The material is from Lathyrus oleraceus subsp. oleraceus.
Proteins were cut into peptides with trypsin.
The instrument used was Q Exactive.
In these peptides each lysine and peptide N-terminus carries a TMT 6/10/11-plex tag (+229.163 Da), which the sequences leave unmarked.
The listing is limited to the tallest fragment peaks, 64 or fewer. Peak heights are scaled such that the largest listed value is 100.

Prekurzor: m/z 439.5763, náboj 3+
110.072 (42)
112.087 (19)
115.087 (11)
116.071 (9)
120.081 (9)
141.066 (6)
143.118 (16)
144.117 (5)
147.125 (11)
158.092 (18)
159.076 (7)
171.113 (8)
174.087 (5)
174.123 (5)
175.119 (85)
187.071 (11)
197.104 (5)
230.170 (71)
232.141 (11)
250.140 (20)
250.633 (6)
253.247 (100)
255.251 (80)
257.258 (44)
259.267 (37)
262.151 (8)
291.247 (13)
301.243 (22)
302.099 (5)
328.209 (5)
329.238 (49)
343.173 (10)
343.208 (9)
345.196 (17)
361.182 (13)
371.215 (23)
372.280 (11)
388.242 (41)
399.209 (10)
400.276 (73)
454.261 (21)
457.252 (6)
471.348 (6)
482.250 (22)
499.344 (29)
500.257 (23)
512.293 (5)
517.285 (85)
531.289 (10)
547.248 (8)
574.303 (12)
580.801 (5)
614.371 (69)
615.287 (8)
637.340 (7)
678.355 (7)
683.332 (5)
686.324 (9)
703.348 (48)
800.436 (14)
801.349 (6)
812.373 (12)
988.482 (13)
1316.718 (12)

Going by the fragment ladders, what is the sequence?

The precursor at m/z 439.5763, charge 3+, has a neutral mass of 1315.707 Da.

The y ions, taken from the C-terminus, build up from water plus a proton (19.018):
y1 175.119: +156.101 = R
y3 388.242: +213.123 = a gap that may be G + R, or N + V (this step gives no order)
y4 517.285: +129.043 = E
y? 703.348: +186.063 = a gap that may be W, or A + D, or E + G (this step gives no order)
y? 988.482: +285.134 = a gap that may be E + R, or V + W (this step gives no order)
Beyond the last y ion, up to the whole peptide (MH+): 328.23 = V with the terminal +229.16

Take a proton (1.007) as the start and read the b series from the N-terminus:
b1 329.238: +328.231 = V with the terminal +229.16
b2 400.276: +71.038 = A
b3 499.344: +99.068 = V
b4 614.371: +115.027 = D
b? 800.436: +186.065 = a gap that may be W, or A + D, or E + G (this step gives no order)

Result: VAVD<gap 186.065>E<gap 213.123>R, incomplete where a mass is shown.

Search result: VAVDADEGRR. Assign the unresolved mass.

- AD: calculated 186.064, observed 186.065
- GR: calculated 213.123, observed 213.123
Peptide mass: 1315.705 Da (calculated).

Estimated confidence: 0.99
Labelled peaks: 112.087 -> Imm-R-NH3 | 143.118 -> internal AV-CO | 158.092 -> y1-NH3+ | 159.076 -> internal DA-CO | 171.113 -> internal AV | 175.119 -> y1+ | 187.071 -> internal DA | 230.170 -> whole tag | 250.140 -> y4-H2O++ | 250.633 -> y4-NH3++ | 301.243 -> a1+ | 302.099 -> internal DAD | 329.238 -> b1+ | 343.173 -> y6-H2O++ | 371.215 -> y3-NH3+ | 372.280 -> a2+ | 388.242 -> y3+ | 400.276 -> b2+ | 471.348 -> a3+ | 499.344 -> b3+ | 500.257 -> y4-NH3+ | 517.285 -> y4+ | 614.371 -> b4+ | 615.287 -> y5-NH3+ | 686.324 -> y6-NH3+ | 703.348 -> y6+ | 800.436 -> b6+ | 801.349 -> y7-NH3+ | 988.482 -> y9+ | 1316.718 -> prec+
Apparently also in the isolation window: DHSNELQSTLHSR, 4+, precursor 438.98. Ions: 262.151 -> y2+ | 399.209 -> y3+ | 512.293 -> y4+ | 683.332 -> b4+ | 812.373 -> b5+